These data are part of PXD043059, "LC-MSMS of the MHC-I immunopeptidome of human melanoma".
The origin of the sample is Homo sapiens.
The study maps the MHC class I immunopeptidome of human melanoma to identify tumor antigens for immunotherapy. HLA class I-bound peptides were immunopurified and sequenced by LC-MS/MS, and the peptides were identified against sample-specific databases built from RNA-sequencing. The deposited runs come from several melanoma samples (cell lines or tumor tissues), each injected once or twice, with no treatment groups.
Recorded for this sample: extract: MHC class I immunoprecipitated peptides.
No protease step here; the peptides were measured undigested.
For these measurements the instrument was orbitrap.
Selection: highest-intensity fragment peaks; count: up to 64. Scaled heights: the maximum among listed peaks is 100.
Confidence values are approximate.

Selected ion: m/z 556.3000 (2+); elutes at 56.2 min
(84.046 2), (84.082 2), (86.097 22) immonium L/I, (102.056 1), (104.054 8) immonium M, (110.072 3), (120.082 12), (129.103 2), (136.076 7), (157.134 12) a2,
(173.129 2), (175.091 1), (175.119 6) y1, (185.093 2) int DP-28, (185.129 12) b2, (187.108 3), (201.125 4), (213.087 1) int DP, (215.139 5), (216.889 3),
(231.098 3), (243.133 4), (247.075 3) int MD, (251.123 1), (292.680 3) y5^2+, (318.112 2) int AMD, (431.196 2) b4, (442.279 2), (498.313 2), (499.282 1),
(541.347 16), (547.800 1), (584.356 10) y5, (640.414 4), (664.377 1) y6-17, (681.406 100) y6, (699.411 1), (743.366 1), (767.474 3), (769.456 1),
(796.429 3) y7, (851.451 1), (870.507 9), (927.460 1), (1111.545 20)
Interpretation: LAMDPPVVNR (confidence 0.99)
Modified residues: none
Mass error: -0.1 ppm
Explained intensity: 61%
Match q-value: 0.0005
Protein match: Trophinin (TRO, Q12816)
Residues: 56-65
Organism: Homo sapiens
Stretches of unproven order: L1-A2, P6-N9